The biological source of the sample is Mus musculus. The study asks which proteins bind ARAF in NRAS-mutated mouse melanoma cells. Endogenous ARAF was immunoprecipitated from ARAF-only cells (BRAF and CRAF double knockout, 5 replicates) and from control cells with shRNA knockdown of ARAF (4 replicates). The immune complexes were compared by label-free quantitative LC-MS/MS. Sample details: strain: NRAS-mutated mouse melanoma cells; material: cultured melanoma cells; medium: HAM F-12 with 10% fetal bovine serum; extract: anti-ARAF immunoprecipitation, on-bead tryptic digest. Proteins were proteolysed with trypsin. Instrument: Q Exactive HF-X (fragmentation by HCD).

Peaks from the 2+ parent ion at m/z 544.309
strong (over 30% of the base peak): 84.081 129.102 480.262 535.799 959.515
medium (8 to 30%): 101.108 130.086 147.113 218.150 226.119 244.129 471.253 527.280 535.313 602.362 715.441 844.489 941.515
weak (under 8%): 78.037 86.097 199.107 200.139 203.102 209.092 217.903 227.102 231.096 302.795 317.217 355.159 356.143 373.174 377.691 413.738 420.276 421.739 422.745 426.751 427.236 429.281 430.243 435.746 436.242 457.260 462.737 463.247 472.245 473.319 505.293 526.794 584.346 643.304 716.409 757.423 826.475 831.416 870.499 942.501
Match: KDELERVAK - 0.99
Chemical formula: C46H82N14O16
Cleavages seen: 8 of 8
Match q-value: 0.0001
Species: Mus musculus
Neutral mass: 1086.603 Da
Residues whose order the peaks leave open: none
Assignments:
m/z 147.113: y1 +K
m/z 218.150: y2 +A
m/z 317.217: y3 +V
m/z 473.319: y4 +R
m/z 602.362: y5 +E
m/z 715.441: y6 +L
m/z 844.489: y7 +E
m/z 422.745: y7²⁺
m/z 959.515: y8 +D
m/z 480.262: y8²⁺
m/z 244.129: b2 +KD
m/z 373.174: b3 +E
m/z 471.253: b8²⁺
m/z 129.102: y1-H2O
m/z 130.086: y1-NH3
m/z 200.139: y2-H2O
m/z 584.346: y5-H2O
m/z 826.475: y7-H2O
m/z 226.119: b2-H2O
m/z 227.102: b2-NH3
m/z 355.159: b3-H2O
m/z 356.143: b3-NH3
m/z 377.691: b6-NH3²⁺
m/z 101.108: a1
m/z 535.799: parent-NH3²⁺
m/z 84.081: imm(K-NH3)
m/z 86.097: imm(L/I)